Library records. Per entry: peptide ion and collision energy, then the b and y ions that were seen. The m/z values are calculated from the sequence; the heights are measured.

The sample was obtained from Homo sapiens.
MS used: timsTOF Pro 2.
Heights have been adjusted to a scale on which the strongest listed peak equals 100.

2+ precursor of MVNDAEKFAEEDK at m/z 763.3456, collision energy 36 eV
262.140 86 y2
460.186 77 b4
520.225 85 y4
531.223 18 b5
591.262 48 y5
660.266 67 b6
738.330 42 y6
788.361 36 b7
866.425 58 y7
935.429 17 b8
995.468 32 y8
1006.466 15 b9
1135.509 15 b10
1181.532 53 y10
1264.551 18 b11
1295.575 48 y11
1379.578 100 b12

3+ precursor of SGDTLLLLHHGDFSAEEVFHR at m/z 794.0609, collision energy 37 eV
260.088 24 b3
312.178 21 y2
361.135 100 b4
459.246 54 y3
474.219 82 b5
544.298 93 b10^2
558.315 45 y4
572.809 50 b11^2
587.304 78 b6
630.323 11 b12^2
647.297 89 y11^2
687.357 29 y5
700.388 10 b7
703.857 12 b13^2
715.826 12 y12^2
747.373 29 b14^2
782.891 32 b15^2
784.355 37 y13^2
813.472 26 b8
816.400 20 y6
840.898 35 y14^2
887.437 24 y7
897.440 21 y15^2
911.934 22 b17^2
950.531 44 b9
953.982 100 y16^2
961.468 31 b18^2
974.469 36 y8
1010.524 22 y17^2
1061.047 90 y18^2
1118.561 26 y19^2
1121.537 10 y9
1147.072 22 y20^2
1293.586 49 y11
1430.645 26 y12

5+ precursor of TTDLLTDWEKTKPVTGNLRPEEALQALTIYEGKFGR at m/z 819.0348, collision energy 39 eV
318.130 40 b3
379.209 57 y3
428.719 100 y7^2
431.214 30 b4
485.261 10 y8^2
535.785 33 y9^2
544.298 16 b5
564.325 10 y5
592.327 45 y10^2
627.846 39 y11^2
645.345 27 b6
691.875 22 y12^2
693.368 8 y6
716.870 45 b12^2
765.396 71 b13^2
856.431 22 y7
865.454 34 b15^2
946.452 19 b8
961.505 11 y17^2
969.515 8 y8
1070.563 74 y9
1134.105 8 b20^2
1153.119 50 y20^2
1183.647 10 y10
1198.626 11 b21^2
1203.589 17 b10
1254.684 18 y11
1281.687 61 y23^2
1330.214 20 y24^2
1355.208 21 b24^2
1419.238 32 b25^2
1432.732 11 b12

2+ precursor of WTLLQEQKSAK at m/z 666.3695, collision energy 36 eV
288.134 100 b2
305.182 24 y3
401.218 23 b3
433.277 11 y4
514.302 34 b4
561.336 18 y5
690.378 45 y6
818.437 13 y7
931.521 59 y8
1027.557 74 b8
1044.605 57 y9
1145.652 31 y10

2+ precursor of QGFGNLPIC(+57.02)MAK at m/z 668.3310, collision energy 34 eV
333.156 37 b3
349.190 34 y3
504.220 47 b5
509.221 45 y4
617.304 33 b6
622.305 47 y5
719.358 100 y6
827.441 23 b8
832.442 10 y7
946.485 31 y8
1003.506 72 y9
1118.512 46 b10
1150.575 24 y10
1207.596 10 y11

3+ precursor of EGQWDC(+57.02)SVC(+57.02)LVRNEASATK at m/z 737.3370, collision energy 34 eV
248.160 10 y2
315.130 46 b3
319.198 55 y3
406.230 33 y4
438.730 54 y8^2
477.267 9 y5
488.265 19 y9^2
501.209 90 b4
544.807 64 y10^2
606.309 10 y6
616.236 22 b5
624.822 52 y11^2
674.356 37 y12^2
717.872 54 y13^2
720.352 9 y7
745.829 10 b12^2
776.267 9 b6
797.887 34 y14^2
855.401 70 y15^2
948.441 100 y16^2
962.367 42 b8
1012.470 23 y17^2
1040.981 31 y18^2
1088.606 9 y10
1248.636 19 y11

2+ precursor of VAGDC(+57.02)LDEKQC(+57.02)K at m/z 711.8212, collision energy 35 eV
307.143 88 y2
343.161 58 b4
435.202 37 y3
503.192 44 b5
563.297 73 y4
616.276 36 b6
692.340 100 y5
731.303 41 b7
807.367 75 y6
860.345 64 b8
920.451 86 y7
1080.481 61 y8
1195.508 36 y9
1252.530 39 y10
1276.530 63 b11
1323.567 95 y11

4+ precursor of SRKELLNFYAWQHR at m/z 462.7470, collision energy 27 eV
307.685 81 b5^2
312.178 70 y2
313.662 33 y4^2
372.235 48 b3
430.712 100 y6^2
440.236 37 y3
501.278 89 b4
576.314 11 b9^2
614.362 48 b5
626.316 87 y4
697.353 46 y5
727.446 24 b6
841.489 12 b7

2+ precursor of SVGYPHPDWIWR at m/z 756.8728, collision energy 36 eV
244.129 45 b3
361.198 20 y2
407.193 34 b4
474.282 51 y3
504.245 10 b5
641.304 49 b6
660.362 52 y4
738.357 41 b7
775.389 48 y5
853.384 23 b8
872.441 94 y6
1009.500 23 y7
1106.553 100 y8
1152.547 20 b10
1269.616 35 y9
1326.638 11 y10
1338.627 10 b11